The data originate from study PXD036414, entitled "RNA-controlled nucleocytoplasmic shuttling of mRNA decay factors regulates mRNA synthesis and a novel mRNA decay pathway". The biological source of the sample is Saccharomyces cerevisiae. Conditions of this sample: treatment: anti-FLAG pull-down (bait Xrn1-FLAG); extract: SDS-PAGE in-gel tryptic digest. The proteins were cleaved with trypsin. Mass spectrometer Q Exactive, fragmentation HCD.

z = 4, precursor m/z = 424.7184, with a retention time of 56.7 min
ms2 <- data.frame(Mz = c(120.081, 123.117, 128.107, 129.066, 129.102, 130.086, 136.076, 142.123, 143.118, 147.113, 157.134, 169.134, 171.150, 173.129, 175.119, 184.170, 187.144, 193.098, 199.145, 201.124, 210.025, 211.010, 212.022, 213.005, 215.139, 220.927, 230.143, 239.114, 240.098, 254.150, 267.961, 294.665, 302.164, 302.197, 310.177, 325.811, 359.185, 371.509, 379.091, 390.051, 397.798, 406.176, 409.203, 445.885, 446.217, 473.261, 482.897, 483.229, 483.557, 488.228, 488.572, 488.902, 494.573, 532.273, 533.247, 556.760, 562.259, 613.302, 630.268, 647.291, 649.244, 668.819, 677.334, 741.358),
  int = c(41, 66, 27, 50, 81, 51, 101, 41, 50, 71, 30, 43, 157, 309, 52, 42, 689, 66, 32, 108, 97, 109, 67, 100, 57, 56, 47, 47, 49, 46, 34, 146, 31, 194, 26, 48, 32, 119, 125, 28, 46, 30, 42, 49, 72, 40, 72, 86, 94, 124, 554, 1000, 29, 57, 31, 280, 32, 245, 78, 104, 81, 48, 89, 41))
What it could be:
1) TIQQIHEEEERQR	near certain, 99%
Elemental formula: C69H114N24O26
Monoisotopic mass: 1694.8336 Da
Mass error: +6.4 ppm
Cleavages seen: 10 of 12
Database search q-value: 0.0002
Species: Saccharomyces cerevisiae
Order not fixed by the main ion series: R11-Q12
Assignments: 187.144 [a2], 556.760 [y8^2], 613.302 [y9^2], 294.665 [y4^2], 488.228 [y7^2], 371.509 [y8^3], 677.334 [y10^2], 532.273 [y12^3], 215.139 [b2], 175.119 [y1], 668.819 [y10-NH3^2], 230.143 [y3^2], 409.203 [y9^3], 741.358 [y11^2], 359.185 [y5^2], 494.573 [y11^3]